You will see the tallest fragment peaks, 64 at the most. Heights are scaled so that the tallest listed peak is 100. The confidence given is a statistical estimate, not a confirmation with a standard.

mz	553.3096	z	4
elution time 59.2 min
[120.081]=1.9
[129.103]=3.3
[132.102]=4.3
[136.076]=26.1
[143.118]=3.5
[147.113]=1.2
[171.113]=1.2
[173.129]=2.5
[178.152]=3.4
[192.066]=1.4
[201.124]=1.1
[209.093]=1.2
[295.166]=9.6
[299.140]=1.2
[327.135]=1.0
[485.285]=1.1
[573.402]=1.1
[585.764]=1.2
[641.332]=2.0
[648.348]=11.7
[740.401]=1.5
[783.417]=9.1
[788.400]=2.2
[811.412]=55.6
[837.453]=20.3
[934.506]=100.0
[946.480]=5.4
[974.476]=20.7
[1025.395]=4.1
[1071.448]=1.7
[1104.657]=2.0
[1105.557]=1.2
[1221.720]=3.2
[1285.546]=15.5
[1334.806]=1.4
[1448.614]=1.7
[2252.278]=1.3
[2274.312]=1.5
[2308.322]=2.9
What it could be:
1. QAANKQVPPLTKVDVKMETI [very likely, 90%]
Modified residues: none | Elemental formula: C97H168N26O30S | Precursor mass error: -2.1 ppm | Explained intensity: 39% | Bonds covered: 5 of 19 | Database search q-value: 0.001 | Neutral mass: 2209.209 Da | Stretches of unproven order: Q1-Q6, L10-T19
Ion assignments:
132.102	y1+
641.332	b6+
740.401	b7+
837.453	b8+
934.506	b9+

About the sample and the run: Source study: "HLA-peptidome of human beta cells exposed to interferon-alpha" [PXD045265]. The sample originates from Homo sapiens. Sample details: strain: ECN90 beta-cell line; material: pancreatic beta cells; treatment: interferon-alpha; fraction: odd HPLC fractions pool. No protease was used to prepare these peptides. MS instrument: Q Exactive HF.